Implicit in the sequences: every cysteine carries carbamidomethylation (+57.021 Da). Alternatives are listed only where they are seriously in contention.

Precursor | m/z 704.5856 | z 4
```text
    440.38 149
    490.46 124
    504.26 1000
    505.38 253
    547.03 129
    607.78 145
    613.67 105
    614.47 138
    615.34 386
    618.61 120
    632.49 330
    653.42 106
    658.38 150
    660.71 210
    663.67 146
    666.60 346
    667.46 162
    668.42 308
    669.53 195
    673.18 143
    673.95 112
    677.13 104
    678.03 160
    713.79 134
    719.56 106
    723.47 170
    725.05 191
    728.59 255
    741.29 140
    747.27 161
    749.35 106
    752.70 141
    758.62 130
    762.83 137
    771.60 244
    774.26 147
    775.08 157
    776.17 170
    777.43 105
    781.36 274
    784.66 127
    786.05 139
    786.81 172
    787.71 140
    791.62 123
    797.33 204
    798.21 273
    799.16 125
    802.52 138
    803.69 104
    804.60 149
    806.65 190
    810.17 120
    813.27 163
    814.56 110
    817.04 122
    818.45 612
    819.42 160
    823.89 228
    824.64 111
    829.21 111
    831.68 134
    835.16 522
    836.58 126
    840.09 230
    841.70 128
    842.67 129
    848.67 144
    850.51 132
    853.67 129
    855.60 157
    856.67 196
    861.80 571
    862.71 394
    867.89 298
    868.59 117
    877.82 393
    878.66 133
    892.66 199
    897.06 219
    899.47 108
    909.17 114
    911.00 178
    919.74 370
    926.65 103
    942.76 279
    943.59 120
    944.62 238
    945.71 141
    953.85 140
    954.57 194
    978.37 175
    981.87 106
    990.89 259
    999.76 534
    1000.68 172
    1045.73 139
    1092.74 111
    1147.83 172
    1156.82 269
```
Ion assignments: 504.26 = y4, 505.38 = y4 M+1, 632.49 = y5, 668.42 = y10²⁺, 798.21 = b15²⁺, 818.45 = y6, 819.42 = y6 M+1, 835.16 = y21³⁺, 850.51 = y13²⁺, 919.74 = b17²⁺, 944.62 = b9, 945.71 = b9 M+1, 978.37 = y7, 999.76 = b18²⁺, 1092.74 = b19²⁺ or y8, 1156.82 = b20²⁺
Candidate: LTVIDTPGFGDHINNENCWQPIM[Oxidation]K
Reliability: 0.99
Formula: C123H187N33O39S2
Monoisotopic mass: 2814.3105 Da
Error: +1.0 ppm
Precursor neutral mass: 2814.313 Da
Order not shown by the fragments: L1-V3, I4-F9, G10-D11, H12-N14, E16-N17, P21-K24

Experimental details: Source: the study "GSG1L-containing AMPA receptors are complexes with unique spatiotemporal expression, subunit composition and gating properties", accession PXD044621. The specimen is from Rattus norvegicus. Sample conditions: material: brain membranes; extract: affinity purified protein complexes, in-gel tryptic digest. enzyme=trypsin. Instrument used: LTQ Orbitrap Elite. Fragment m/z values are accurate only to about 0.5.